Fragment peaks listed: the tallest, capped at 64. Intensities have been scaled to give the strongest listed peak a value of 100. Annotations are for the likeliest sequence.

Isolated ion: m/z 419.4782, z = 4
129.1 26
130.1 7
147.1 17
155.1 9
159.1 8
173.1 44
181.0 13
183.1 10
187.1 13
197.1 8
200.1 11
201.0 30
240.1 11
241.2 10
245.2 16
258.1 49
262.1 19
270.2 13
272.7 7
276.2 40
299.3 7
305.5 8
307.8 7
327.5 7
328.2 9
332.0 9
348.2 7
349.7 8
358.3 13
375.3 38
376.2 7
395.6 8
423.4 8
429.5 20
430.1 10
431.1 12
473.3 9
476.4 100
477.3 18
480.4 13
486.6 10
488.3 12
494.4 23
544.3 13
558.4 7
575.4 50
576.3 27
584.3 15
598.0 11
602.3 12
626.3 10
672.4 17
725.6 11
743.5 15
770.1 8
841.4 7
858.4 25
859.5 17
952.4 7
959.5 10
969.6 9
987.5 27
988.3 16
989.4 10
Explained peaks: 129.1 (b2++ or y1-H2O+) | 147.1 (y1+) | 272.7 (b5++) | 276.2 (y2+) | 358.3 (b3+) | 375.3 (y3+) | 376.2 (y3+ isotope) | 473.3 (b4+) | 476.4 (y4+) | 477.3 (y4+ isotope) | 494.4 (b9++) | 544.3 (b5+) | 558.4 (y5-NH3+) | 575.4 (y5+) | 672.4 (b6+) | 743.5 (b7+) | 841.4 (b8-NH3+) | 858.4 (b8+) | 859.5 (b8+ isotope) | 987.5 (b9+)
Call: KKTDAQADEIVTVEK (prob. 0.99)
PTMs: none
Chemical formula: C71H123N19O27
Calculated mass: 1673.8836 Da
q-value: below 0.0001
Measured neutral mass: 1673.884 Da
Order not shown by the fragments: K1-T3

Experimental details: Taxon: Arabidopsis thaliana. Conditions of this sample: treatment: CLE45 peptide; material: roots; dose: 20 nM; time: 3 h treatment; extract: anti-GFP immunoprecipitate, gel lane 15-250 kDa. Proteins were subjected to digestion with trypsin. Instrument for these spectra: Orbitrap Fusion. MS2 resolution: low (0.5 m/z tolerance).